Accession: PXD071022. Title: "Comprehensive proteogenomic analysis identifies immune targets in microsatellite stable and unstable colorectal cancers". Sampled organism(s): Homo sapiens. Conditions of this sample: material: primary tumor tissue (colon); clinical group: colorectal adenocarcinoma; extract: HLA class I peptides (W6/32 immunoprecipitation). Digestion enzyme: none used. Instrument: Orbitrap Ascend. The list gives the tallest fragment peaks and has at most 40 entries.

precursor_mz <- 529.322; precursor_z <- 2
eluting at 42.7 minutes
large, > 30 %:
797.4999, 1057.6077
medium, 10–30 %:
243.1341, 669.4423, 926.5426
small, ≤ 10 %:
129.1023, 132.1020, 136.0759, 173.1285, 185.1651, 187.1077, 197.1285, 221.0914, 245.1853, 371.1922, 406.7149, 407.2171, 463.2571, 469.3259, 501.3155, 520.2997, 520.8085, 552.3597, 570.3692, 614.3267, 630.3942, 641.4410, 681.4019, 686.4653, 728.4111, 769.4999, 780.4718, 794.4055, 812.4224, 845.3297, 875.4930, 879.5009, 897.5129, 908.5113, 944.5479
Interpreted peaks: y1 = 132.10, y2-H2O = 243.13, y3-H2O = 371.19, b4 = 469.33, precursor-NH3++ = 520.81, b5-H2O = 552.36, b5 = 570.37, b6 = 669.44, a7 = 769.50, b7-NH3 = 780.47, b7 = 797.50, b8 = 926.54
Rank 1: KRAITVQEI (very high)
Formula: C46H84N14O14; Backbone bonds with an ion: 5 of 8; From protein: Pseudouridylate synthase 7 homolog (PUS7, Q96PZ0); Residues: 295-303; Taxon: Homo sapiens; Precursor neutral mass: 1056.629 Da; Stretches of unproven order: K1-I4